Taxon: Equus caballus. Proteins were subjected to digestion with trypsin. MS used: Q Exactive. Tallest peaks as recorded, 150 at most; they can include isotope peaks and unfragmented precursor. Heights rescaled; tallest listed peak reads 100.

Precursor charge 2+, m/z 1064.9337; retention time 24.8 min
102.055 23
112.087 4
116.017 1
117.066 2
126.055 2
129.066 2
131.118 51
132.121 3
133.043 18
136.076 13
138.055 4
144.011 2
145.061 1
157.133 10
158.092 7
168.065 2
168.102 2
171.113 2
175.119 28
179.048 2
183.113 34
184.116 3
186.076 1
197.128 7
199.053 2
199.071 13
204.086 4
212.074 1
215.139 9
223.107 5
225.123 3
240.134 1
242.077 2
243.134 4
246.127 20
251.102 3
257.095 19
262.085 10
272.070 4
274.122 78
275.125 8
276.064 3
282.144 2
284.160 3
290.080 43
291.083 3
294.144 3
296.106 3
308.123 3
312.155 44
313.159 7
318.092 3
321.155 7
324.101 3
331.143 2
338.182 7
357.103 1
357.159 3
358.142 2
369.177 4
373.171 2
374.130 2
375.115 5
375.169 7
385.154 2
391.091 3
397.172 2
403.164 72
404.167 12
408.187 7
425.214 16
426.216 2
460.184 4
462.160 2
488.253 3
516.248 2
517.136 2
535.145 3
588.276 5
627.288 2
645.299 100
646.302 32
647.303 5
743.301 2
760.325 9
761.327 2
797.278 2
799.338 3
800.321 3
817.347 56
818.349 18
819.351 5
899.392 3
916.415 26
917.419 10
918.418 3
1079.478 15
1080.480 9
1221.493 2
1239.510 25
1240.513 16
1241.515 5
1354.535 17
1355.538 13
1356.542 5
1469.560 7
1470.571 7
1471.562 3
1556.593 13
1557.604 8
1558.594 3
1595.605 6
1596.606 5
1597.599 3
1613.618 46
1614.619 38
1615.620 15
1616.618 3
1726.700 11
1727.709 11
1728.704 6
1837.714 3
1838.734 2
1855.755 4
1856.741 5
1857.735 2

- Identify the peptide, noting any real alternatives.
  LC(+57.02)EIGSDDC(+57.02)YVGDGYSYR
Certainty: 0.99
Next best: none in contention

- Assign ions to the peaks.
  immonium E 102.055
immonium R-NH3 112.087
internal-GS-CO 117.066
immonium C(cam) 133.043
immonium Y 136.076
internal-GS 145.061
y(1)-NH3 158.092
internal-IG 171.113
y(1) 175.119
internal-EI-CO 215.139
internal-YS-CO 223.107
internal-EI-H2O 225.123
internal-EI 243.134
a(2) 246.127
internal-YS 251.102
internal-C(+57.02)E-CO 262.085
internal-C(+57.02)E-H2O 272.070
b(2) 274.122
b(2) M+1 275.125
internal-DC(+57.02) 276.064
internal-C(+57.02)E 290.080
internal-C(+57.02)E M+1 291.083
internal-C(+57.02)Y-CO 296.106
internal-GYS 308.123
internal-SDD 318.092
y(2)-NH3 321.155
internal-C(+57.02)Y 324.101
y(2) 338.182
internal-IGSD 373.171
internal-GSDD 375.115
a(3) 375.169
b(3)-H2O 385.154
internal-DDC(+57.02) 391.091
b(3) 403.164
b(3) M+1 404.167
y(3)-NH3 408.187
y(3) 425.214
y(3) M+1 426.216
internal-C(+57.02)EIG 460.184
a(4) 488.253
b(4) 516.248
y(4) 588.276
y(5)-H2O 627.288
y(5) 645.299
y(5) M+1 646.302
y(5) M+2 647.303
y(6)-NH3 743.301
y(6) 760.325
y(6) M+1 761.327
y(7)-H2O 799.338
y(7)-NH3 800.321
y(7) 817.347
y(7) M+1 818.349
y(7) M+2 819.351
y(8)-NH3 899.392
y(8) 916.415
y(8) M+1 917.419
y(8) M+2 918.418
y(9) 1079.478
y(9) M+1 1080.480
y(10)-H2O 1221.493
y(10) 1239.510
y(10) M+1 1240.513
y(10) M+2 1241.515
y(11) 1354.535
y(11) M+1 1355.538
y(11) M+2 1356.542
y(12) 1469.560
y(12) M+1 1470.571
y(12) M+2 1471.562
y(13) 1556.593
y(13) M+1 1557.604
y(13) M+2 1558.594
y(14)-H2O 1595.605
y(14)-H2O M+1 1596.606
y(14)-H2O M+2 1597.599
y(14) 1613.618
y(14) M+1 1614.619
y(14) M+2 1615.620
y(14) M+3 1616.618
y(15) 1726.700
y(15) M+1 1727.709
y(15) M+2 1728.704
y(16) 1855.755

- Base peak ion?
  m/z 645.299 = y(5); the last 5 residues (GYSYR), charge 1+.

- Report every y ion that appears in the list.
  y1, y2, y3, y4, y5, y6, y7, y8, y9, y10, y11, y12, y13, y14, y15 and y16.